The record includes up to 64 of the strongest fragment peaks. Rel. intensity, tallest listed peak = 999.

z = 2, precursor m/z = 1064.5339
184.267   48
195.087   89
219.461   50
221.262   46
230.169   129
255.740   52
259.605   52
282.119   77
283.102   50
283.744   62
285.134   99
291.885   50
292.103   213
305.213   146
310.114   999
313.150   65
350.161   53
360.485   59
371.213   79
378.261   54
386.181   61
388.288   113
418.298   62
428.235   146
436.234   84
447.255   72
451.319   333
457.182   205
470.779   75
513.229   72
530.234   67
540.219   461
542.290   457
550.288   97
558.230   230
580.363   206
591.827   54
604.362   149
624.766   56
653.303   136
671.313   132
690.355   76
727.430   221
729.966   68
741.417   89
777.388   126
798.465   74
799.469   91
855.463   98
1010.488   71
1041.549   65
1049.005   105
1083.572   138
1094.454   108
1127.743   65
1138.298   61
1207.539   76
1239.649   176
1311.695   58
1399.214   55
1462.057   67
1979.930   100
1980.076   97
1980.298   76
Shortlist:
* DGHFTLFAPTNEAFEK[+304.2071] (99%)
Share of listed intensity explained: 52%; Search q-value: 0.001; Protein: Periostin (POSTN, Q15063); Location: 266-281; Protein's organism: Homo sapiens; Observed mass: 2127.053 Da; Stretches of unproven order: D1-H3, F7-A8, P9-T10, N11-E12
Fragment annotation: {"195.087": "internal GH", "282.119": "a3", "285.134": "internal HF", "292.103": "b3-18", "305.213": "whole tag", "310.114": "b3", "313.150": "internal PTN", "386.181": "internal HFT", "451.319": "y1", "457.182": "b4", "513.229": "internal PTNEA", "530.234": "a5", "540.219": "b5-18", "558.230": "b5", "580.363": "y2", "653.303": "b6-18", "671.313": "b6", "727.430": "y3", "798.465": "y4", "1041.549": "y6", "1239.649": "y8"}

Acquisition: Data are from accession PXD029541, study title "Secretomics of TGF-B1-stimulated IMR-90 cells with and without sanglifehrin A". The origin of the sample is Homo sapiens. The proteins were cleaved with trypsin.